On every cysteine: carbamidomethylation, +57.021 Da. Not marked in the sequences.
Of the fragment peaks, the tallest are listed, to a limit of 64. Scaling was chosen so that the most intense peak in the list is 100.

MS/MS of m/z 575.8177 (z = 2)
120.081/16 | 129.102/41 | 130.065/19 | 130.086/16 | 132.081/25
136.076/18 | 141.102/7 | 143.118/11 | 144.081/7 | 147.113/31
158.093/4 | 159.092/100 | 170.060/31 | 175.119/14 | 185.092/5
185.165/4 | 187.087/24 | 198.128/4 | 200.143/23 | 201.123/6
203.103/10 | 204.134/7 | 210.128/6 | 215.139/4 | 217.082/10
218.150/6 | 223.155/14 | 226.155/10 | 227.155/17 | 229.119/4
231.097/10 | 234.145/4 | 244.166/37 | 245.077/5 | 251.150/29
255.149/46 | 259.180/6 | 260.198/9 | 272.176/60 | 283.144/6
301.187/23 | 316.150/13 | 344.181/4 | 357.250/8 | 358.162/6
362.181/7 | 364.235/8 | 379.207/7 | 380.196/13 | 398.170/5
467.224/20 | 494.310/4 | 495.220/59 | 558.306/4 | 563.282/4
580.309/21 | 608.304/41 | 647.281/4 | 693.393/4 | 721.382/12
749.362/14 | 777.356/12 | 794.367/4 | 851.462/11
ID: WIDELHLPK
Reliability: almost certain, 99%
Modifications: none
Chemical formula: C55H83N13O14
Precursor mass error: +2.3 ppm
Explained intensity: 41%
Bonds covered: 5 of 8
Precursor neutral mass: 1149.621 Da
Order taken from the database: W1-I2, D3-L5
Labelled peaks: 129.102 is y1-H2O+ | 130.086 is y1-NH3+ | 147.113 is y1+ | 159.092 is Imm-W | 226.155 is y2-H2O+ | 244.166 is y2+ | 272.176 is a2+ | 357.250 is y3+ | 358.162 is internal-IDE | 362.181 is internal-ELH-H2O | 364.235 is internal-LHL | 380.196 is internal-ELH | 494.310 is y4+ | 495.220 is internal-DELH | 851.462 is y7+

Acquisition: Digest: trypsin. The instrument used was Q Exactive.